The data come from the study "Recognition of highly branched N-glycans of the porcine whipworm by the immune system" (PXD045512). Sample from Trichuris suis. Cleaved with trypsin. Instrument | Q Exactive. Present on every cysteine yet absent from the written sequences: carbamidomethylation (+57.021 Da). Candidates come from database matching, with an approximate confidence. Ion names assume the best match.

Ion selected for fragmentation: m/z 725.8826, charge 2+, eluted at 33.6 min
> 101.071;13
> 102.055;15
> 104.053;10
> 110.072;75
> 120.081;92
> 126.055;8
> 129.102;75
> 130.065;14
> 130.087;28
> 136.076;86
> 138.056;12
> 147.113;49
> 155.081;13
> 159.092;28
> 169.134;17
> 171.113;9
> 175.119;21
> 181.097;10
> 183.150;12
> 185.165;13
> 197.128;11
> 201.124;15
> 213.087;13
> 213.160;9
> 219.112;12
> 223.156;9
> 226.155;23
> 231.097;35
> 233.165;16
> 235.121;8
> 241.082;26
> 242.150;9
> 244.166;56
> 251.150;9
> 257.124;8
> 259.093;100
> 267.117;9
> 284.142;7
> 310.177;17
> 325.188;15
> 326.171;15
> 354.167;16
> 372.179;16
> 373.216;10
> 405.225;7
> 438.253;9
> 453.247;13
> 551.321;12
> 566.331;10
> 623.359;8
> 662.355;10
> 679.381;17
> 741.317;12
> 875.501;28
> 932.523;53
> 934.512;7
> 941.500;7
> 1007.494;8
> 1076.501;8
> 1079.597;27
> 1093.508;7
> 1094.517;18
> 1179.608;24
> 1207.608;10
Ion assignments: y1 (147.113); y2 (310.177); y4 (551.321); y5 (679.381); y7 (875.501); y7^2 (438.253); y8 (932.523); y9 (1079.597); b2 (259.093); b3 (372.179); y1-H2O (129.102); y1-NH3 (130.087); y5-NH3 (662.355); b2-H2O (241.082); b3-H2O (354.167); a1 (102.055); a2 (231.097); int(GP) (155.081); int(PV-CO) (169.134); int(PV) (197.128); int(QI) (242.150); int(QQ) (257.124); int(PVQ) (325.188); int(PVQQ) (453.247); int(PVQQI) (566.331); Imm-Q (101.071); Imm-F (120.081); Imm-Y (136.076)
Peptide call: EEIFGPVQQIYK
Match probability: 99%
Competing matches: none in contention
Matched intensity: 60%; Backbone bonds with an ion: 8 of 11; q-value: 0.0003; Protein match: Aldehyde dehydrogenase domain-containing protein (M514_00083, A0A085NU01); Protein positions: 395-406; Neutral mass: 1449.751 Da; Order taken from the database: P6-V7, Q9-I10